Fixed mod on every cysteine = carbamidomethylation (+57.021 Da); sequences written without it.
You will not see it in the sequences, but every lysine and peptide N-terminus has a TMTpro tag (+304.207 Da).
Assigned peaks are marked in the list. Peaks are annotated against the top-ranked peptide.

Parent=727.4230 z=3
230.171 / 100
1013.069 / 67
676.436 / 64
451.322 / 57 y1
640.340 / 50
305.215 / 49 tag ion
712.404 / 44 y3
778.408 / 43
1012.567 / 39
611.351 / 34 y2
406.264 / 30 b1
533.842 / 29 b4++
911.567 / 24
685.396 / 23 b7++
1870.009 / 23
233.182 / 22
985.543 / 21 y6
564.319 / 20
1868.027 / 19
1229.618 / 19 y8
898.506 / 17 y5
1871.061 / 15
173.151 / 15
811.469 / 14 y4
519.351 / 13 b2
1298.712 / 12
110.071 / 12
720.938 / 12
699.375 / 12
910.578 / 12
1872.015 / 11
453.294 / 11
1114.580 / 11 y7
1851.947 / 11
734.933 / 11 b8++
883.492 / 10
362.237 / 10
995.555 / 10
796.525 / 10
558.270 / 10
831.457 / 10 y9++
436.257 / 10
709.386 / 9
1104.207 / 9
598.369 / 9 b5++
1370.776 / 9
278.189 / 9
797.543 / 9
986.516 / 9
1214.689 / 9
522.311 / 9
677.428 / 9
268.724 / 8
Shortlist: {"TLKDESSVTCK": "99%"}
Mods: only the fixed ones; Molecular formula: C75[13C]21H165N17[15N]6O30S; Mass error: +6.0 ppm; Matched intensity: 35%; Bond coverage: 10 of 10; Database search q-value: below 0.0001; Taxon: Mus musculus; Order not shown by the fragments: none

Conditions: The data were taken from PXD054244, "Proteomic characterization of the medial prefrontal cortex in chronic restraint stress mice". The sample was taken from Mus musculus. The sample: material: medial prefrontal cortex. Protein cleavage by trypsin. Instrument used: Orbitrap Fusion Lumos.